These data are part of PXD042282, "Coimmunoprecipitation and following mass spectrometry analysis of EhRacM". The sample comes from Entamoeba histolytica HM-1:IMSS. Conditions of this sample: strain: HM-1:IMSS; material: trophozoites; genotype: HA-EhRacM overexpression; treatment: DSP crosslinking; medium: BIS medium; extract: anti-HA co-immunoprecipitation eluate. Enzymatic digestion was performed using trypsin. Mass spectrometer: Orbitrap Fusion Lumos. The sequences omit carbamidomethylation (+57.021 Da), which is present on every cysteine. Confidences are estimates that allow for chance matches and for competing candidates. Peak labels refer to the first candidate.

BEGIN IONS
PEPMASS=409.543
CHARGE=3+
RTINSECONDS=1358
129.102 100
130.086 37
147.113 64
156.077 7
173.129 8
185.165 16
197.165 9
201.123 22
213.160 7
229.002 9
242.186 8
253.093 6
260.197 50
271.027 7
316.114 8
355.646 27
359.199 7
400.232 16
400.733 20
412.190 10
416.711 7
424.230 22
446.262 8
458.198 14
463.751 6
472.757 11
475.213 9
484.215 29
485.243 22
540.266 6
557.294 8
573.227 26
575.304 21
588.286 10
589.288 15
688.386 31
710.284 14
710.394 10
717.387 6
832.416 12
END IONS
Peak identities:
ion	m/z
y1	147.113
y2	260.197
y6	717.387
y6^2+	359.199
y7	832.416
y7^2+	416.711
y8^2+	485.243
b9^2+	484.215
y1-H2O	129.102
y1-NH3	130.086
y2-H2O	242.186
b9-H2O^2+	475.213
N[Deamidated]GRE internal	458.198
Best hit: GSLHN[Deamidated]GREDIK
Confidence: 99%
Theoretical neutral mass: 1225.6051 Da
Measured neutral mass: 1225.607 Da